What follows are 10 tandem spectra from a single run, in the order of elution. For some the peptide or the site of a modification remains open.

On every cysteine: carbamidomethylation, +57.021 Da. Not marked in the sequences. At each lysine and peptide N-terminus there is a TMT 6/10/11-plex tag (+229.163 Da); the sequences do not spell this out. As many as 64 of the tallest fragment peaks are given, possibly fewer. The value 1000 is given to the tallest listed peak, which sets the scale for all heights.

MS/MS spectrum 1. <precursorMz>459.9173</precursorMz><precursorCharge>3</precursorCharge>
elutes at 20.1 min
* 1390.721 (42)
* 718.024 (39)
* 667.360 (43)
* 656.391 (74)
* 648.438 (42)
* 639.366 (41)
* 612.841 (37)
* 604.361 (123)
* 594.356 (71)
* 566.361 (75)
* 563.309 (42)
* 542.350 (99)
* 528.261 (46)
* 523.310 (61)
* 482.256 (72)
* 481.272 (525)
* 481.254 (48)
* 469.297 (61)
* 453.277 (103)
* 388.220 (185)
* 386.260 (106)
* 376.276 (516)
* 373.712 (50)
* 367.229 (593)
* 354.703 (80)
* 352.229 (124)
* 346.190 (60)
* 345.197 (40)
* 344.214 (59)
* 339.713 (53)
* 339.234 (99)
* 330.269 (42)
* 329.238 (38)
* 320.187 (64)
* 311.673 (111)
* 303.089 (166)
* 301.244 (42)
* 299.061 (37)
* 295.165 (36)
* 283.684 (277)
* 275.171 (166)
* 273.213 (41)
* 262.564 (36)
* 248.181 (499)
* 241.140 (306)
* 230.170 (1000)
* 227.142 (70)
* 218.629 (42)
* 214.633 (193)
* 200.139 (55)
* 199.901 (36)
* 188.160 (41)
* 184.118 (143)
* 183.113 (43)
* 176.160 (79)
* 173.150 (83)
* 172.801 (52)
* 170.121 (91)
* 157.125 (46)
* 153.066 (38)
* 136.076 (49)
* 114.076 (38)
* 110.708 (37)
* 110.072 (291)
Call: HNINM[Oxidation]M[Oxidation]K (confidence 0.65)
Fragment annotation: 376.276: y_1+, 523.310: y_2+, 367.229: b_1+, 184.118: b_1++, 481.272: b_2+, 241.140: b_2++, 594.356: b_3+, 354.703: b_4++, 346.190: b_4-NH3++, 339.234: a_1+, 453.277: a_2+, 566.361: a_3+, 110.072: Imm-H, 230.170: cleaved tag

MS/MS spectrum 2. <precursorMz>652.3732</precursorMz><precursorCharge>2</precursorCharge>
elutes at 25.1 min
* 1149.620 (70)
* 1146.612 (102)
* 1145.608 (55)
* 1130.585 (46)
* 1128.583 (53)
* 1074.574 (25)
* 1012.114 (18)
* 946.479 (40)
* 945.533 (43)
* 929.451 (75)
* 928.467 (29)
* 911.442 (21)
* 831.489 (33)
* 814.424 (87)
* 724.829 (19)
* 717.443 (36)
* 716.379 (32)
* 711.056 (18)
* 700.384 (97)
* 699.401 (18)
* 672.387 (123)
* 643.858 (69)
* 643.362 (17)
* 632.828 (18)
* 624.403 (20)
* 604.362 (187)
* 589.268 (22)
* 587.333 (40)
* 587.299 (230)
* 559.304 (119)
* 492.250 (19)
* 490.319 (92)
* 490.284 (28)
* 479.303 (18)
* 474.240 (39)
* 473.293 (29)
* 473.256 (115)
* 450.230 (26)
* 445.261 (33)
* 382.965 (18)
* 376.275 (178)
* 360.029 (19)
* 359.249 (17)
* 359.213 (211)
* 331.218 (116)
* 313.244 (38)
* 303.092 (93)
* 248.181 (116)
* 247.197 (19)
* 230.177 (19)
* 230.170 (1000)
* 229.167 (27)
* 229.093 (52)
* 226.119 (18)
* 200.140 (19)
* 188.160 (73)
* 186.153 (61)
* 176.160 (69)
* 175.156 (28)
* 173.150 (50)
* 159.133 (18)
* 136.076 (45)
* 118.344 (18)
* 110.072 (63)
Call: ENNINNK (confidence 0.90)
Fragment annotation: 376.275: y_1+, 490.319: y_2+, 604.362: y_3+, 717.443: y_4+, 831.489: y_5+, 945.533: y_6+, 359.213: b_1+, 473.256: b_2+, 587.299: b_3+, 700.384: b_4+, 814.424: b_5+, 928.467: b_6+, 359.249: y_1-NH3+, 473.293: y_2-NH3+, 587.333: y_3-NH3+, 911.442: b_6-NH3+, 331.218: a_1+, 445.261: a_2+, 559.304: a_3+, 672.387: a_4+, 643.362: precursor-H2O++, 643.858: precursor-NH3++, 230.170: cleaved tag

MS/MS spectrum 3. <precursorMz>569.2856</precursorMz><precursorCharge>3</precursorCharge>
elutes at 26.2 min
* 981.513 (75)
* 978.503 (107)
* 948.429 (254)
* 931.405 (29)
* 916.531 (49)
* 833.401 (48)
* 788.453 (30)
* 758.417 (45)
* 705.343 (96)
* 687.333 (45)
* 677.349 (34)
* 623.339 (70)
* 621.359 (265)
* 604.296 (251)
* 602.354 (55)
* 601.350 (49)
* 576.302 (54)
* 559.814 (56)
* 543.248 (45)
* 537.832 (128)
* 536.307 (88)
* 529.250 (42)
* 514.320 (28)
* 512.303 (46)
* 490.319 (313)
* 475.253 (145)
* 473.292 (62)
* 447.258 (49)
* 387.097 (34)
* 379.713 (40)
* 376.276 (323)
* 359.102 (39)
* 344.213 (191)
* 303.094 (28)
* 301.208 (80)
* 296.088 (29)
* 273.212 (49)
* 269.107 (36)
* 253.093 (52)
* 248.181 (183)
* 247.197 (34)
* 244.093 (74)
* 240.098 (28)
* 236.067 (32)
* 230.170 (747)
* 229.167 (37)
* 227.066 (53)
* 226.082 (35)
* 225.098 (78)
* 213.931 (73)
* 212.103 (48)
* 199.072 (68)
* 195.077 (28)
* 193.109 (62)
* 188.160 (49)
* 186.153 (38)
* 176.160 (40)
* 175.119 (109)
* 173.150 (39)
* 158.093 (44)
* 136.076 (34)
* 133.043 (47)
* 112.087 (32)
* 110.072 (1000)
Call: NMETQDHMNK (confidence 0.99)
Fragment annotation: 376.276: y_1+, 490.319: y_2+, 621.359: y_3+, 758.417: y_4+, 379.713: y_4++, 344.213: b_1+, 475.253: b_2+, 604.296: b_3+, 705.343: b_4+, 833.401: b_5+, 948.429: b_6+, 543.248: b_7++, 473.292: y_2-NH3+, 687.333: b_4-H2O+, 931.405: b_6-NH3+, 447.258: a_2+, 576.302: a_3+, 677.349: a_4+, 225.098: internal DH-CO, 244.093: internal QD, 253.093: internal DH, 269.107: internal HM, 110.072: Imm-H, 230.170: cleaved tag

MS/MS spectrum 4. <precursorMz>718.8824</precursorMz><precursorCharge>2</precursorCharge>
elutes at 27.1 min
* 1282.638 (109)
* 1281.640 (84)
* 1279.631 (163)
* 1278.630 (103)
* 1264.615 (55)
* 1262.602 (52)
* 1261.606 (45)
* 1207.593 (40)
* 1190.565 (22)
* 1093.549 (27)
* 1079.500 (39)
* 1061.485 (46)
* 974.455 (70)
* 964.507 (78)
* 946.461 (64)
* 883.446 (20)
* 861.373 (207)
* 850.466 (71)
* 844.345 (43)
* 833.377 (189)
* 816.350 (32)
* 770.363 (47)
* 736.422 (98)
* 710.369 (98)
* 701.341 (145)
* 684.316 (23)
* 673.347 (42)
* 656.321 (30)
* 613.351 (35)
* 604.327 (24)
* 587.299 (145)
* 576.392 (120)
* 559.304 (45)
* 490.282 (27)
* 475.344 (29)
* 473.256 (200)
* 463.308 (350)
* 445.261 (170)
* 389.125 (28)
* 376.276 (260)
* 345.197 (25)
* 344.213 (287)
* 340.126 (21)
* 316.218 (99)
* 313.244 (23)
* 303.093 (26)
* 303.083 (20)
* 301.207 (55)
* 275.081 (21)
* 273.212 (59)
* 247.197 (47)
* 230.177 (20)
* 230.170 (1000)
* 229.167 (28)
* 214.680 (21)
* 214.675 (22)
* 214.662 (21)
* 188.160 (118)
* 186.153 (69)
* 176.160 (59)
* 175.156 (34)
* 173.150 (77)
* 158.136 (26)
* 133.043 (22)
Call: NENNCISK (confidence 0.98)
Fragment annotation: 376.276: y_1+, 463.308: y_2+, 576.392: y_3+, 736.422: y_4+, 850.466: y_5+, 964.507: y_6+, 1093.549: y_7+, 344.213: b_1+, 473.256: b_2+, 587.299: b_3+, 701.341: b_4+, 861.373: b_5+, 974.455: b_6+, 1061.485: b_7+, 684.316: b_4-NH3+, 844.345: b_5-NH3+, 316.218: a_1+, 445.261: a_2+, 559.304: a_3+, 673.347: a_4+, 833.377: a_5+, 946.461: a_6+, 710.369: precursor-NH3++, 275.081: internal NC, 389.125: internal NNC, 133.043: Imm-C(cam), 230.170: cleaved tag

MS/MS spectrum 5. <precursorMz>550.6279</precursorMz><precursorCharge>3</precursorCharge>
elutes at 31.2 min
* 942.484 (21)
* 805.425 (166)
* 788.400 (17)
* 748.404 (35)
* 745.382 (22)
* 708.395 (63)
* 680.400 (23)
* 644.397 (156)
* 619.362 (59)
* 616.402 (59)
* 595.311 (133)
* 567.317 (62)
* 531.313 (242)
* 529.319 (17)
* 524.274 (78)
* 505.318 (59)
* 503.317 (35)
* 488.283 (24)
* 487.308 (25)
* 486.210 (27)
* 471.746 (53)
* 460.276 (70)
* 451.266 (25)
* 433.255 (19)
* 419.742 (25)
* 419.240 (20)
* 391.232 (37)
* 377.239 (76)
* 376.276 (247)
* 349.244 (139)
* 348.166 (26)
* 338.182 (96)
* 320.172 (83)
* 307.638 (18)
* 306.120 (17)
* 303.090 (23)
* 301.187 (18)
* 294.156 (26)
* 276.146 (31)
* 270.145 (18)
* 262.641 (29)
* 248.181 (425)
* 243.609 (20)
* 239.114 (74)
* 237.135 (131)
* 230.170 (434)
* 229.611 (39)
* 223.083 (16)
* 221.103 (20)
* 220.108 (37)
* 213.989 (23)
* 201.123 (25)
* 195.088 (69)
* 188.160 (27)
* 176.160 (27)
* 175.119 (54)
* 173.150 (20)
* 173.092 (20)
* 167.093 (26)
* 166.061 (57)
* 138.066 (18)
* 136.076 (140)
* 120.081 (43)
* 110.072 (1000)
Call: FM[Oxidation]AIHGENEK (confidence 0.98)
Fragment annotation: 376.276: y_1+, 505.318: y_2+, 619.362: y_3+, 748.404: y_4+, 805.425: y_5+, 942.484: y_6+, 471.746: y_6++, 377.239: b_1+, 524.274: b_2+, 595.311: b_3+, 708.395: b_4+, 487.308: y_2-H2O+, 788.400: y_5-NH3+, 460.276: b_2-CH4SO+, 531.313: b_3-CH4SO+, 644.397: b_4-CH4SO+, 349.244: a_1+, 567.317: a_3+, 680.400: a_4+, 167.093: internal HG-CO, 195.088: internal HG, 110.072: Imm-H, 120.081: Imm-F, 230.170: cleaved tag

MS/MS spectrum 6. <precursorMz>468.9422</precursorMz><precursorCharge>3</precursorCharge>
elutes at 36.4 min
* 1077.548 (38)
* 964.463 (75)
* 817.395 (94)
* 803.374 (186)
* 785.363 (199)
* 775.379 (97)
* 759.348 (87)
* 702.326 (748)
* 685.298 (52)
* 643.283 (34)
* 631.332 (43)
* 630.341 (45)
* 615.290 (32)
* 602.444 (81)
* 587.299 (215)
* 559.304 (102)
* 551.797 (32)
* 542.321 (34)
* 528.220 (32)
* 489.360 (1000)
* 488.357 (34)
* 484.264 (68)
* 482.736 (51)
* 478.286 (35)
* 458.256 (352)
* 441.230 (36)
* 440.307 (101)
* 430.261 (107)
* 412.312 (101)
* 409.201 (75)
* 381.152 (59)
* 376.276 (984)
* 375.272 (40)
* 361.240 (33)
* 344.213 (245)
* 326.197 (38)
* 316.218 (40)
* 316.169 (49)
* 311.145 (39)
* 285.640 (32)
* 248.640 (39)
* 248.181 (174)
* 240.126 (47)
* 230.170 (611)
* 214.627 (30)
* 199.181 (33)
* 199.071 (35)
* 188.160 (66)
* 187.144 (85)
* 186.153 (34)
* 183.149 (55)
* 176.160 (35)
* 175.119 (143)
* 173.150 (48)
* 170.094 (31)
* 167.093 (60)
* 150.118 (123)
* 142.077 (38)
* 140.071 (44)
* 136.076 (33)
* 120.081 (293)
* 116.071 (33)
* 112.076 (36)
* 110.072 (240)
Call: NNEDTILK (confidence 0.98)
Fragment annotation: 376.276: y_1+, 489.360: y_2+, 602.444: y_3+, 344.213: b_1+, 458.256: b_2+, 587.299: b_3+, 702.326: b_4+, 803.374: b_5+, 441.230: b_2-NH3+, 685.298: b_4-NH3+, 785.363: b_5-H2O+, 316.218: a_1+, 430.261: a_2+, 559.304: a_3+, 775.379: a_5+, 230.170: cleaved tag

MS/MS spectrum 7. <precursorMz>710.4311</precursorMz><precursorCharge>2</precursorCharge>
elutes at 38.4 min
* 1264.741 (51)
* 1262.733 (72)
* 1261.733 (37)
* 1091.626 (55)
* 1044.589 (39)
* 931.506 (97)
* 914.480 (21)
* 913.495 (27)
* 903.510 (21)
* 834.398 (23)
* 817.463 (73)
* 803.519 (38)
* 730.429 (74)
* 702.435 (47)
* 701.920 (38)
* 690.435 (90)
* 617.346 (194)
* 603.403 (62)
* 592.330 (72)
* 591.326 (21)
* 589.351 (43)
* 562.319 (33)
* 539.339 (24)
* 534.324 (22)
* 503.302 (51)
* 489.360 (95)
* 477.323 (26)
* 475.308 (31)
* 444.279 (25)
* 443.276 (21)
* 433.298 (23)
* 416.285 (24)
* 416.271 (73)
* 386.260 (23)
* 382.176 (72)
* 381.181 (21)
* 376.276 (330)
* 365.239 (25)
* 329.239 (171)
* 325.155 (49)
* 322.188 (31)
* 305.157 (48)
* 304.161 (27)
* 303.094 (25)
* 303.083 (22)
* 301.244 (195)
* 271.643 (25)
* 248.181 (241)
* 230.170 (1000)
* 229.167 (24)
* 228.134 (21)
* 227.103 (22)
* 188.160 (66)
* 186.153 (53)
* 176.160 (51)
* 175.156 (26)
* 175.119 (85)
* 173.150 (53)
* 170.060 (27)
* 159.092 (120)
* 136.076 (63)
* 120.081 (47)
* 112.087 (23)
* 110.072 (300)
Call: VSSNLSNIK (confidence 0.99)
Fragment annotation: 376.276: y_1+, 489.360: y_2+, 603.403: y_3+, 690.435: y_4+, 803.519: y_5+, 1091.626: y_8+, 329.239: b_1+, 416.271: b_2+, 503.302: b_3+, 617.346: b_4+, 730.429: b_5+, 817.463: b_6+, 931.506: b_7+, 1044.589: b_8+, 913.495: b_7-H2O+, 914.480: b_7-NH3+, 301.244: a_1+, 475.308: a_3+, 589.351: a_4+, 702.435: a_5+, 903.510: a_7+, 701.920: precursor-NH3++, 230.170: cleaved tag

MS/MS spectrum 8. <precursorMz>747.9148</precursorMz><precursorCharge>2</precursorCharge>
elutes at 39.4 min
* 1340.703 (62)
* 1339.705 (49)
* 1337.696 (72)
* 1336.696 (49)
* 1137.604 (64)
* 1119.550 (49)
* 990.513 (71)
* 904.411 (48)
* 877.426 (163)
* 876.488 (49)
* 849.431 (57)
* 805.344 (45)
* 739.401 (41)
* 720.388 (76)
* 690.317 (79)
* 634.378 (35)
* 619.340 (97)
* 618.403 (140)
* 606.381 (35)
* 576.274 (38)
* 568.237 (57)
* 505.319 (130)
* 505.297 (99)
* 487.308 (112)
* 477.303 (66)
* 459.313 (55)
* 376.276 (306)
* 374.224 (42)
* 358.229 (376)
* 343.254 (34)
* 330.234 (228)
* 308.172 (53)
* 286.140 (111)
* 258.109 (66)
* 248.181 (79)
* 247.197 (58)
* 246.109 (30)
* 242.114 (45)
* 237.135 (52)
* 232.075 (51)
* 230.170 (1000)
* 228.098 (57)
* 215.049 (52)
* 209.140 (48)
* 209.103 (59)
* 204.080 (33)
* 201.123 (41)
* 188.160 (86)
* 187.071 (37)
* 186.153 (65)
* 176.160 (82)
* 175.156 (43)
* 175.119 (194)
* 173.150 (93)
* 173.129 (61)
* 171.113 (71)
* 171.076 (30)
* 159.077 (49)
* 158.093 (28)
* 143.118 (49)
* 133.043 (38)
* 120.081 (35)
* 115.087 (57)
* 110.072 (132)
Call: QFNEELEK (confidence 0.95)
Fragment annotation: 376.276: y_1+, 505.319: y_2+, 618.403: y_3+, 374.224: y_4++, 876.488: y_5+, 1137.604: y_7+, 358.229: b_1+, 505.297: b_2+, 619.340: b_3+, 877.426: b_5+, 990.513: b_6+, 1119.550: b_7+, 487.308: y_2-H2O+, 330.234: a_1+, 477.303: a_2+, 849.431: a_5+, 739.401: precursor-NH3++, 120.081: Imm-F, 230.170: cleaved tag

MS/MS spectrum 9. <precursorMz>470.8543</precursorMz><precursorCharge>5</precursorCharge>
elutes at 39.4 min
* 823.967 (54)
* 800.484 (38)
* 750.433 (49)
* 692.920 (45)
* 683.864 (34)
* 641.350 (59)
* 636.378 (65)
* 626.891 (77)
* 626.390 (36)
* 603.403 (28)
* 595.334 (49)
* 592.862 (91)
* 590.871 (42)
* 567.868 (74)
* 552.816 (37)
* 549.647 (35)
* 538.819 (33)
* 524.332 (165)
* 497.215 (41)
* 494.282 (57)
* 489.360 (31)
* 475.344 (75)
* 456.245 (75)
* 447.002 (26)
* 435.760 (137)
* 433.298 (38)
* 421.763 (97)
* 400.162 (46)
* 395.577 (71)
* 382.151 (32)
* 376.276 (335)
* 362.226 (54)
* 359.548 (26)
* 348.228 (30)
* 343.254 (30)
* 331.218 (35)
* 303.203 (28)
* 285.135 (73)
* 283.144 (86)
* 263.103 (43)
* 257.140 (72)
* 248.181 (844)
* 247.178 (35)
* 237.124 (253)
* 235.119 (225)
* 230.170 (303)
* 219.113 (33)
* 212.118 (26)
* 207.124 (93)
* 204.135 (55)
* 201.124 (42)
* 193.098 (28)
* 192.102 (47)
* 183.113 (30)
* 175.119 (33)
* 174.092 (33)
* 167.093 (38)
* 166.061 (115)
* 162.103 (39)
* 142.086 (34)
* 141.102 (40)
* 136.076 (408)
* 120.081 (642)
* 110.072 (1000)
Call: no confident match

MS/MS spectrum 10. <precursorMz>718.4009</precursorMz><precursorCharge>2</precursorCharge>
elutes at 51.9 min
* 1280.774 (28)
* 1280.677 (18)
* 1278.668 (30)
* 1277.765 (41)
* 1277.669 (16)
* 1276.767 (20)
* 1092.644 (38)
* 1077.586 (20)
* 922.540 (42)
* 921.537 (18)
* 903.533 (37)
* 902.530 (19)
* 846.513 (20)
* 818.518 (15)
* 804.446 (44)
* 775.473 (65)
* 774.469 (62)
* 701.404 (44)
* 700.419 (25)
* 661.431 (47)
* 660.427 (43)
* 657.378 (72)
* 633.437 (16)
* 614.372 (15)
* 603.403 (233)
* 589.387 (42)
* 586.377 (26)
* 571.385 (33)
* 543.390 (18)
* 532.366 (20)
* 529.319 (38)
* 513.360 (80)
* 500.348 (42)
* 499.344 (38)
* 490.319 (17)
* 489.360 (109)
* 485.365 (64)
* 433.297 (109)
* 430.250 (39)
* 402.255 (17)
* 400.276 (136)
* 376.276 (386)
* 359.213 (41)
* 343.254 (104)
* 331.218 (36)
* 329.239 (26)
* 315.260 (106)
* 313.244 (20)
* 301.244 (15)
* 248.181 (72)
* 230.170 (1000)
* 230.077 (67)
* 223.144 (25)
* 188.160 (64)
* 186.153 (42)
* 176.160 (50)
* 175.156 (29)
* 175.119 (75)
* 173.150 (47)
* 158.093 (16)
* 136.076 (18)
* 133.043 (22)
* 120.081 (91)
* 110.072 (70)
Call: EAVQFLCAIR (confidence 0.75)
Fragment annotation: 175.119: y_1+, 1077.586: y_9+, 359.213: b_1+, 430.250: b_2+, 529.319: b_3+, 657.378: b_4+, 804.446: b_5+, 158.093: y_1-NH3+, 331.218: a_1+, 402.255: a_2+, 120.081: Imm-F, 133.043: Imm-C(cam), 230.170: cleaved tag

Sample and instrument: The sample was taken from Plasmodium falciparum. Target deconvolution of the antimalarial compound SC83288 in live Plasmodium falciparum using isothermal dose-response mass spectrometry cellular thermal shift assay (ITDR-MS-CETSA). Cells were treated with a 10-point drug concentration range plus DMSO, heated at one of four temperatures (37, 50, 55, 60 °C), and the dose series was multiplexed by TMT labelling and split into 20 high-pH fractions per temperature. Sample conditions: run type: fraction series; material: live cells; treatment: SC83288 dose series and vehicle (DMSO); thermal challenge temperature: 37 °C; TMT channels: 10-point SC83288 concentration range and DMSO; fraction: 8. Proteolysis: trypsin. Peptides were fragmented with HCD and the spectra were recorded on Q Exactive.